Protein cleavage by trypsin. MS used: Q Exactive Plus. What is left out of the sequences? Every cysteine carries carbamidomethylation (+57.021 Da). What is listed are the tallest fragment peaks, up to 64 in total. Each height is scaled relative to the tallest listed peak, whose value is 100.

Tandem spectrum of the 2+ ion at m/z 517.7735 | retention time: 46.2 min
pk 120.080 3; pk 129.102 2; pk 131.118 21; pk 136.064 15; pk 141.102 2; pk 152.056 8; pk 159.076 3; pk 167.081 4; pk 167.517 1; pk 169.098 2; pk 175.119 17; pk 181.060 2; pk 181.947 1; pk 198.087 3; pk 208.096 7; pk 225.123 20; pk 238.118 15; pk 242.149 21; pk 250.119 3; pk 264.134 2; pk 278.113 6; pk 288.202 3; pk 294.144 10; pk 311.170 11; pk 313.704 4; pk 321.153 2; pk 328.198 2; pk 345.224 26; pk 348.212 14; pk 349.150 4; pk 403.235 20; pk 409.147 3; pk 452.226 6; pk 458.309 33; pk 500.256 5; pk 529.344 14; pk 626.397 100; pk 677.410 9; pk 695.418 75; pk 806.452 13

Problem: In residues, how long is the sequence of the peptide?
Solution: Peptide length = 9 residues.

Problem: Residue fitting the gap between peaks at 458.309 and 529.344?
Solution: Difference 71.035, in line with alanine (A) (residue mass 71.037).

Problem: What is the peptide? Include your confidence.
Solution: LQS(+79.97)PALGLR (99%)

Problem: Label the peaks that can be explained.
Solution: 626.40 [y6+], 695.42 [y7-H3PO4+], 458.31 [y4+], 345.22 [y3+], 242.15 [b2+], 225.12 [b2-NH3+], 175.12 [y1+], 529.34 [y5+], 348.21 [y7-H3PO4++], 311.17 [b3-H3PO4+], 452.23 [y8-H2O++], 313.70 [y6++], 409.15 [b3+], 288.20 [y2+], 141.10 [int. PA-CO], 328.20 [y3-NH3+], 169.10 [int. PA]